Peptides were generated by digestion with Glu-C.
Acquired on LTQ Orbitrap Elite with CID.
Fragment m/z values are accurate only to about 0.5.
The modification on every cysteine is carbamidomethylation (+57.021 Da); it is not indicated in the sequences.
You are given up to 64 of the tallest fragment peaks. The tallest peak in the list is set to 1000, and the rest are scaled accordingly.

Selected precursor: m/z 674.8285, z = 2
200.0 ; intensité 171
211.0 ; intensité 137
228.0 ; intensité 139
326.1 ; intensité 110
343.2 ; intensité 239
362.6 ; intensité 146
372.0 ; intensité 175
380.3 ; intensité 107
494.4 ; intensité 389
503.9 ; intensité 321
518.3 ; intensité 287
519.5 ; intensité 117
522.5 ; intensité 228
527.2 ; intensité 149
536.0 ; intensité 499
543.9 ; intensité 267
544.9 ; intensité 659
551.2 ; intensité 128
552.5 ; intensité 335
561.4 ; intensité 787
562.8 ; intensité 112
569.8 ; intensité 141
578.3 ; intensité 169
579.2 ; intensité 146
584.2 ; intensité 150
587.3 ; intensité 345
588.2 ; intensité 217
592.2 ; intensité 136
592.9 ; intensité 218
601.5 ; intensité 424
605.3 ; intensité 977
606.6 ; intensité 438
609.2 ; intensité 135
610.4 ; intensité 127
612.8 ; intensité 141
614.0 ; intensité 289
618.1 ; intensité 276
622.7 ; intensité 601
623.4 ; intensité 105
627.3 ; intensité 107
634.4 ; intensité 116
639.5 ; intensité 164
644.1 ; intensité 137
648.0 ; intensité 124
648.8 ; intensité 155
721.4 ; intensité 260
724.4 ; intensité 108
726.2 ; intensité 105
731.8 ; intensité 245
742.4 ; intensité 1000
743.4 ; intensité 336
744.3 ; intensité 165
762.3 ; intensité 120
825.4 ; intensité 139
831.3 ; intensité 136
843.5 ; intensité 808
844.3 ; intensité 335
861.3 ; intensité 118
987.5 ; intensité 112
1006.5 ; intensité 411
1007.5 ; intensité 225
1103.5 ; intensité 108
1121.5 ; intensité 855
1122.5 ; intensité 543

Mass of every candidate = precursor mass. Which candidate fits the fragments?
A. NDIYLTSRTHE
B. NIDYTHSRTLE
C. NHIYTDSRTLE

Pick B, NIDYTHSRTLE. How many b and y ions does each candidate match? 6 for A, 19 for B and 10 for C.

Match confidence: 99%
Annotated peaks: 228.0 b2, 326.1 b3-NH3, 343.2 b3, 494.4 b8++, 503.9 y8++, 518.3 y4, 519.5 y4 13C, 544.9 b9++, 561.4 y9++, 601.5 b10++, 605.3 y5, 618.1 y10++, 724.4 y6-H2O, 726.2 b6-H2O, 742.4 y6, 743.4 y6 13C, 825.4 y7-H2O, 831.3 b7, 843.5 y7, 844.3 y7 13C, 987.5 b8, 1006.5 y8, 1007.5 y8 13C, 1103.5 y9-H2O, 1121.5 y9, 1122.5 y9 13C